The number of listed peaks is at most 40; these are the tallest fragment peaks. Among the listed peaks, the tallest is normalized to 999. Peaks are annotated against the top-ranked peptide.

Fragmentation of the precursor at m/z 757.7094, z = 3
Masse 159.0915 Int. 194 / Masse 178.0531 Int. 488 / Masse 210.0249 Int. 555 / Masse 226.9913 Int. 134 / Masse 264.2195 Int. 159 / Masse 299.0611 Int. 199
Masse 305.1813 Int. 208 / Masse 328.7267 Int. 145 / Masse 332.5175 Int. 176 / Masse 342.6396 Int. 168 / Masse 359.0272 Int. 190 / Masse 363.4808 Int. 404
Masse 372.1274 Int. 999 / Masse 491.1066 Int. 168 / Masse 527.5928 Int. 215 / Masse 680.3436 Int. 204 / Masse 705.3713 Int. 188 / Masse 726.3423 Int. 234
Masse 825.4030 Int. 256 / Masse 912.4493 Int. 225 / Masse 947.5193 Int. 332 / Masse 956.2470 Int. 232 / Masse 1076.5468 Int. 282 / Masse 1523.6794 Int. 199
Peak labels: {"159.0915": "imm W", "305.1813": "y(3)", "680.3436": "y(12)²⁺", "705.3713": "y(7)", "726.3423": "b(7)", "825.4030": "b(8)", "912.4493": "b(9)", "947.5193": "y(9)", "1076.5468": "y(10)"}
Top candidate: PAKENGEVSPWEELSEALSAK
Conf.: 90%
Calculated mass: 2270.1067 Da | Error: -0.1 ppm | Cleavages seen: 7 of 20 | Protein match: Coilin (COIL, Q8RWK8) | Position in protein: 543-563 | Taxon: Arabidopsis thaliana | Residues whose order the peaks leave open: P1-E7, P10-W11, E13-L14, S15-L18, S19-K21

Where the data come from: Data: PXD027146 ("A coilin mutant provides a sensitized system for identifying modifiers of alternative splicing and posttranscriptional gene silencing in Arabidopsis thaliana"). Organism of origin: Arabidopsis thaliana. Conditions of this sample: strain: Col-0; material: seedlings; time: 2 weeks old. Enzyme: trypsin. Tandem mass spectra were obtained on Q Exactive by means of HCD fragmentation.